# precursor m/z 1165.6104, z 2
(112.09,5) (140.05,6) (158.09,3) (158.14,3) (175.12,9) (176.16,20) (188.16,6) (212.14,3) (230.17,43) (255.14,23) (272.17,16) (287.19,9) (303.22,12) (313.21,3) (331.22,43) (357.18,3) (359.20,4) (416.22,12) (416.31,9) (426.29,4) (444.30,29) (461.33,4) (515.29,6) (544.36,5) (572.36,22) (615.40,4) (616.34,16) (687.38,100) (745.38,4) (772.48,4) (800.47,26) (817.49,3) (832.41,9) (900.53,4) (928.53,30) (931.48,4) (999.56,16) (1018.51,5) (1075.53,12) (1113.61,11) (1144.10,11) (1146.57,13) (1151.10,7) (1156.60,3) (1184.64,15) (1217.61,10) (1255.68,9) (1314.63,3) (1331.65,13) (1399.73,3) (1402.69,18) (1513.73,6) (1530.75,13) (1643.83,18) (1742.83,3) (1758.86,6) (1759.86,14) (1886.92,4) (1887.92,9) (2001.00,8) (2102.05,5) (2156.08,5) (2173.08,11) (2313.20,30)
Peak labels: 112.09 -> Imm-R-NH3 | 158.09 -> y1-NH3 | 175.12 -> y1 | 230.17 -> whole tag | 255.14 -> y2-NH3 | 272.17 -> y2 | 303.22 -> a1 | 331.22 -> b1 | 357.18 -> internal LQD | 359.20 -> y3 | 416.22 -> y4 | 416.31 -> a2 | 426.29 -> b2-H2O | 444.30 -> b2 | 515.29 -> y5 | 544.36 -> a3 | 572.36 -> b3 | 616.34 -> y6 | 687.38 -> b4 | 745.38 -> y7 | 772.48 -> a5 | 800.47 -> b5 | 832.41 -> y8 | 900.53 -> a6 | 928.53 -> b6 | 931.48 -> y9 | 999.56 -> b7 | 1018.51 -> y10 | 1075.53 -> y11 | 1113.61 -> b8 | 1146.57 -> y12 | 1156.60 -> precursor-H2O^2+ | 1184.64 -> b9 | 1217.61 -> y13 | 1255.68 -> b10 | 1314.63 -> y14-NH3 | 1331.65 -> y14 | 1399.73 -> b12 | 1402.69 -> y15 | 1513.73 -> y16-NH3 | 1530.75 -> y16 | 1643.83 -> y17 | 1758.86 -> y18 | 1886.92 -> y19 | 1887.92 -> y19 isotope | 2156.08 -> b20
Call: (tmt)-TLQDIQANAAGSVSETVGSPR
Assignment confidence: 0.99
Modifications: a TMT 6/10/11-plex tag on the N-terminus
Formula: C94[13C]4H165N28[15N]O36
Calculated monoisotopic mass: 2329.2077 Da
Mass error: -0.6 ppm
Share of listed intensity explained: 81%
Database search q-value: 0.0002
Source protein: Cytoplasmic dynein 1 intermediate chain 2 (NEMVEDRAFT_v1g158934, A7RI29)
Location: 470-490
Precursor neutral mass: 2329.206 Da
Residues whose order the peaks leave open: none

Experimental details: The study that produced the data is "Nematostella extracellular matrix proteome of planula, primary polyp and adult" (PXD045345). The sample is from Nematostella vectensis. The sample: material: decellularized mesoglea (extracellular matrix). The proteins underwent trypsin digestion. MS used: Q Exactive.